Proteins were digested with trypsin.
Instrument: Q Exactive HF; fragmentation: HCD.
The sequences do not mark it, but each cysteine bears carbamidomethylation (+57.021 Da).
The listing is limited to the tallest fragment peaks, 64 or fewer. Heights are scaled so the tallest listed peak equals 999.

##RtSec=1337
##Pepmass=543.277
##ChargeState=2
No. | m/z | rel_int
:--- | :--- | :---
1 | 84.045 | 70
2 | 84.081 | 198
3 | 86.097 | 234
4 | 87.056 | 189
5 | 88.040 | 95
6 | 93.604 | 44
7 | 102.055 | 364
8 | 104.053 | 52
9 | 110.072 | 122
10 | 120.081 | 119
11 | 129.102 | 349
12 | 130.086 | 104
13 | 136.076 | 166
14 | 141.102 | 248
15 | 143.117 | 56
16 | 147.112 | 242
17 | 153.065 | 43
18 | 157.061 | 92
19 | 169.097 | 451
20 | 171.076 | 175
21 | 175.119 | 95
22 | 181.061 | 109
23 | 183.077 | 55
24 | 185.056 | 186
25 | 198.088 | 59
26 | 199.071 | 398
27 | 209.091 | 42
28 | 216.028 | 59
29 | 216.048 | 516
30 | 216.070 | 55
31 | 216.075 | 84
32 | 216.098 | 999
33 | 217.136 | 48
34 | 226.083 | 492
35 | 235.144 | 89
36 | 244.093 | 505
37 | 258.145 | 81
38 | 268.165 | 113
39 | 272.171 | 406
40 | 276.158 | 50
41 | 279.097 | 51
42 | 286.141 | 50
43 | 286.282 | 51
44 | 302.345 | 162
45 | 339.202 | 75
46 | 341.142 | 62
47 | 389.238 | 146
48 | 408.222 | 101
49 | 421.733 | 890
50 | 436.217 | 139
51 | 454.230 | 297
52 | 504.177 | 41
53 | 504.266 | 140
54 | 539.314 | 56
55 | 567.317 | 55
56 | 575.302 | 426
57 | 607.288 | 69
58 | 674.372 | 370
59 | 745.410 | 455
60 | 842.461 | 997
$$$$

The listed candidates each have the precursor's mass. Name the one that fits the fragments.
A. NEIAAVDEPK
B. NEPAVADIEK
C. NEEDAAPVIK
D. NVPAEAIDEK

Which one? B, NEPAVADIEK. Looking at matched b and y ions, we get 4 for A, 11 for B, 4 for C and 4 for D.

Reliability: 0.99
Fragment assignments: 84.045 (Imm-E-H2O), 84.081 (Imm-K-NH3), 86.097 (Imm-L/I), 87.056 (a1), 88.040 (Imm-D), 102.055 (Imm-E), 129.102 (y1-H2O), 130.086 (y1-NH3), 141.102 (internal PA-CO), 147.112 (y1), 169.097 (internal PA), 216.098 (a2), 226.083 (b2-H2O), 244.093 (b2), 258.145 (y2-H2O), 268.165 (internal PAV), 276.158 (y2), 286.141 (internal VAD), 339.202 (internal PAVA), 341.142 (b3), 389.238 (y3), 421.733 (y8++), 454.230 (internal PAVAD), 504.266 (y4), 575.302 (y5), 674.372 (y6), 745.410 (y7), 842.461 (y8)